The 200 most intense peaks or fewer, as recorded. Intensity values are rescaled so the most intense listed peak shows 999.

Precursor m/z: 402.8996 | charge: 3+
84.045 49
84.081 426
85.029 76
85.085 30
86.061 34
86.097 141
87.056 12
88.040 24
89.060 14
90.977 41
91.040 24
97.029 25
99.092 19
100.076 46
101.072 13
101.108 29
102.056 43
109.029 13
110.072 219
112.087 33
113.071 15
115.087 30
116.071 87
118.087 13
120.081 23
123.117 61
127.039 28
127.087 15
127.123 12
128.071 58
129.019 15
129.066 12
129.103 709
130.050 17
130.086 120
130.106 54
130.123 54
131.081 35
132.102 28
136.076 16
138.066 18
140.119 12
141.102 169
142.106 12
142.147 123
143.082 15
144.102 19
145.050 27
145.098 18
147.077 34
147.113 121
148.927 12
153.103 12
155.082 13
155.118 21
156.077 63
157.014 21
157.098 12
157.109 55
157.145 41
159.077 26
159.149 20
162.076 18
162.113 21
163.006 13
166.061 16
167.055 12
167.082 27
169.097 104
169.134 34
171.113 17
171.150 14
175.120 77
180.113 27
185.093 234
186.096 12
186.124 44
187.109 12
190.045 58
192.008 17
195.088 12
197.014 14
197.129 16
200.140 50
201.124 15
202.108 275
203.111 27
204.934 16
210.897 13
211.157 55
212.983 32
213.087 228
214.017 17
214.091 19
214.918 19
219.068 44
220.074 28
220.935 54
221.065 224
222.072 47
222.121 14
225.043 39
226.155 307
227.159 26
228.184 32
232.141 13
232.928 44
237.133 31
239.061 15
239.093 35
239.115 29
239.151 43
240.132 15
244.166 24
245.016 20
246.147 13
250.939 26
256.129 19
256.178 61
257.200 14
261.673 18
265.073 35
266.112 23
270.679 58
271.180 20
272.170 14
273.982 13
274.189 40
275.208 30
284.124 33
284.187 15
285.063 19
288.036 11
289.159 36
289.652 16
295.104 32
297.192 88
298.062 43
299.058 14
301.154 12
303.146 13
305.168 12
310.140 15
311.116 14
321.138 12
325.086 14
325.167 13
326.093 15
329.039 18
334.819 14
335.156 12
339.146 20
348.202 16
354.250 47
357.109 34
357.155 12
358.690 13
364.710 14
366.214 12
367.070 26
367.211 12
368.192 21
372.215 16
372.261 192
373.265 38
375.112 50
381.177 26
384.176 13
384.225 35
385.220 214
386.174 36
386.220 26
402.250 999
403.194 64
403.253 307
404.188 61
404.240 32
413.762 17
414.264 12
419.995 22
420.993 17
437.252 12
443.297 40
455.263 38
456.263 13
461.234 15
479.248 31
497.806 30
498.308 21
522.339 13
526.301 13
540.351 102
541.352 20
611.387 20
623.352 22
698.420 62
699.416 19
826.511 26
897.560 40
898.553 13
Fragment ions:
84.081: imm K-17
85.085: imm K-17 isotope
88.040: imm D
101.108: imm K
129.103: y1-18
130.086: y1-17
130.106: y1-18 isotope
147.113: y1
185.093: a2
186.096: a2 isotope
213.087: b2
214.091: b2 isotope
257.200: y2-18
270.679: y5^2
271.180: y5^2 isotope
275.208: y2
289.652: b6-18^2
310.140: b3
325.167: b7-18^2
354.250: y3-18
372.261: y3
373.265: y3 isotope
381.177: b4
413.762: y8^2
414.264: y8^2 isotope
443.297: y4
497.806: y10^2
498.308: y10^2 isotope
540.351: y5
541.352: y5 isotope
611.387: y6
698.420: y7
826.511: y8
897.560: y9
Match: PDPAKSAPAPKK (99%)
PTMs: none
Monoisotopic mass: 1205.6768 Da
Cleavages seen: 10 of 11
Observed mass: 1205.677 Da

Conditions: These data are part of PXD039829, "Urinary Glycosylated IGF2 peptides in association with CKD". The specimen is from Homo sapiens. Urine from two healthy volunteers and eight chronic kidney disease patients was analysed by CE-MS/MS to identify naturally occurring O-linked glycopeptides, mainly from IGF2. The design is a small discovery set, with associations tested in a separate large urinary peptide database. The peptides went into the measurement without being digested by a protease.